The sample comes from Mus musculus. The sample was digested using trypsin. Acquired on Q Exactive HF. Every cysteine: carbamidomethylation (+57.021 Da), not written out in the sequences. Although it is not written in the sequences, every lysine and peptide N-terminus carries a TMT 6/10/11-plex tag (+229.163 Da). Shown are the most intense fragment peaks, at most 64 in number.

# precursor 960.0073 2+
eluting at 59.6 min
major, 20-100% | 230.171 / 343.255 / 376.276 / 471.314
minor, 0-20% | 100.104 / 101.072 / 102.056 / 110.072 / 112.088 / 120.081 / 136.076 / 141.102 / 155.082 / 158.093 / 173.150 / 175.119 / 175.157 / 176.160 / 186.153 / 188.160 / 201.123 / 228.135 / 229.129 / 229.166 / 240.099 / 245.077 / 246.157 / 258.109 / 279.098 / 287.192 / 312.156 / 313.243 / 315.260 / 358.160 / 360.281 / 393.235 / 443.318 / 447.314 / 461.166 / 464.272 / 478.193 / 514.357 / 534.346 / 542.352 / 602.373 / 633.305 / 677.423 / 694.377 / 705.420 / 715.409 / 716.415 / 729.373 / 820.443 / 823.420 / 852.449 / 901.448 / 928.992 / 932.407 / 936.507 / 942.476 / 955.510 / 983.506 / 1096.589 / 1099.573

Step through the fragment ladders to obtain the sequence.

The neutral mass is 1918.000 Da for the 2+ precursor at m/z 960.0073.

Series: y; read from: C-terminus; start: water plus a proton (19.018):
y1 376.276: +357.258 = K(+229.16)
y2 447.314: +71.038 = A
y3 534.346: +87.032 = S
y4 694.377: +160.031 = C(+57.02)
y5 823.420: +129.043 = E
y6 936.507: +113.087 = L/I
y7 1099.573: +163.066 = Y
MH+ exceeds the last y ion by 819.43, corresponding to a stretch of undetermined residues

The b ions, taken from the N-terminus, build up from a proton (1.007):
b1 343.255: +342.248 = L/I with the terminal +229.16
b2 471.314: +128.059 = Q
b3 542.352: +71.038 = A
b4 705.420: +163.068 = Y
b5 820.443: +115.023 = D
b6 983.506: +163.063 = Y
b7 1096.589: +113.083 = L/I

Record: peptide IQAYDYLECSAK, matched; mass 1917.991 Da, calculated. The mass differences alone cannot distinguish L from I.

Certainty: 99%
Labelled peaks:
101.072 Q immonium
102.056 E immonium
136.076 Y immonium
230.171 intact tag
279.098 internal-YD
315.260 a1
343.255 b1
376.276 y1
443.318 a2
447.314 y2
471.314 b2
478.193 internal-QAYD
514.357 a3
534.346 y3
542.352 b3
677.423 a4
694.377 y4
705.420 b4
820.443 b5
823.420 y5
936.507 y6
955.510 a6
983.506 b6
1096.589 b7
1099.573 y7